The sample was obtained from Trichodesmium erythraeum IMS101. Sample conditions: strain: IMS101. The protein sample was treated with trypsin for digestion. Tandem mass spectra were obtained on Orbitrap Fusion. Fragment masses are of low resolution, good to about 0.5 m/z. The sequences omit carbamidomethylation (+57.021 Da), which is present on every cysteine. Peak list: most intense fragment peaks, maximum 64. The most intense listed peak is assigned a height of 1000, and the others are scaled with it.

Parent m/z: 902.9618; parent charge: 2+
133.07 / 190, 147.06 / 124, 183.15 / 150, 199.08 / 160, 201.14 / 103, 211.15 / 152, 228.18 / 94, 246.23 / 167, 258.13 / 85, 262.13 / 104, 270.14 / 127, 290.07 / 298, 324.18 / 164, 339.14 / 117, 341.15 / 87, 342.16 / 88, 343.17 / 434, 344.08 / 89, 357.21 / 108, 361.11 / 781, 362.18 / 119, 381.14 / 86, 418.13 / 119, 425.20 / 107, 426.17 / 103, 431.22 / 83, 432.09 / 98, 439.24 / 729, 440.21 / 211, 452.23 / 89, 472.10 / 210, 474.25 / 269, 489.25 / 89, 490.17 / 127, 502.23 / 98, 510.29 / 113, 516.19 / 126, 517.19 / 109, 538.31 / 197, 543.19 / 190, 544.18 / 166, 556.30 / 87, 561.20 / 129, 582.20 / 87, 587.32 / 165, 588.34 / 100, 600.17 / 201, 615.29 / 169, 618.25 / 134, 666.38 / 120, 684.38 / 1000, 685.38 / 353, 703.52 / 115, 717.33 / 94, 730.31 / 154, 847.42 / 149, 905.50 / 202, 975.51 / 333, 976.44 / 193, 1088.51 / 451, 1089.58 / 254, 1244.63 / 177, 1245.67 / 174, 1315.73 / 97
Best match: EACEAGVLAGYPLIDVK, near certain, 99%
Modified residues: only the fixed ones
Chemical formula: C80H129N19O26S
Theoretical neutral mass: 1803.9077 Da
Explained intensity: 54%
Bonds covered: 12 of 16
Protein match: Elongation factor G 1 (fusA1, Q118Z3)
Location: 544-560
Species: Trichodesmium erythraeum
Precursor neutral mass: 1803.909 Da
Assignments:
mz,ion
147.06,y1
246.23,y2
474.25,y4
587.32,y5
684.38,y6
847.42,y7
975.51,y9
1088.51,y10
1244.63,y12
1315.73,y13
201.14,b2
490.17,b4
561.20,b5
618.25,b6
717.33,b7
228.18,y2-H2O
666.38,y6-H2O
472.10,b4-H2O
543.19,b5-H2O
600.17,b6-H2O
343.17,y3-H2O or b3-H2O
361.11,b3 or y3
685.38,y6 iso1
976.44,y9 iso1
1089.58,y10 iso1
1245.67,y12 iso1